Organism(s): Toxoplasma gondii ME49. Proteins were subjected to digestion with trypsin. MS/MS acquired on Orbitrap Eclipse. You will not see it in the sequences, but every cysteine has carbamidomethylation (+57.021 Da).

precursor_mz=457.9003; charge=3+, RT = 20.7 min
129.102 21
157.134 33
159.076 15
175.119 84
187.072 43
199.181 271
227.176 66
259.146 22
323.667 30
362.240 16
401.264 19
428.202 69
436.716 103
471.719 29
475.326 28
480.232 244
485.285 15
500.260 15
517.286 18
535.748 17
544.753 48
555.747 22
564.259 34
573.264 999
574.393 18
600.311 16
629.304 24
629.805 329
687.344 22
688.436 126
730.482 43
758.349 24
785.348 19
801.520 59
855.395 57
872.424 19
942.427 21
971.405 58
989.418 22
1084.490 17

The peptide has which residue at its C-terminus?
Arginine (R).

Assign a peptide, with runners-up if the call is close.
LLGESPEEARDR
Est. probability: 0.99

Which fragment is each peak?
y1 at 175.12; y4 at 517.29; y4²⁺ at 259.15; y5²⁺ at 323.67; y7 at 872.42; y7²⁺ at 436.72; y8²⁺ at 480.23; y9²⁺ at 544.75; y10²⁺ at 573.26; y11²⁺ at 629.81; b2 at 227.18; y4-NH3 at 500.26; y5-NH3 at 629.30; y6-NH3 at 758.35; y7-NH3²⁺ at 428.20; y8-NH3 at 942.43; y8-NH3²⁺ at 471.72; y9-H2O²⁺ at 535.75; y10-H2O²⁺ at 564.26; a2 at 199.18; internal-GE-CO at 159.08; internal-GE at 187.07

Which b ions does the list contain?
b2.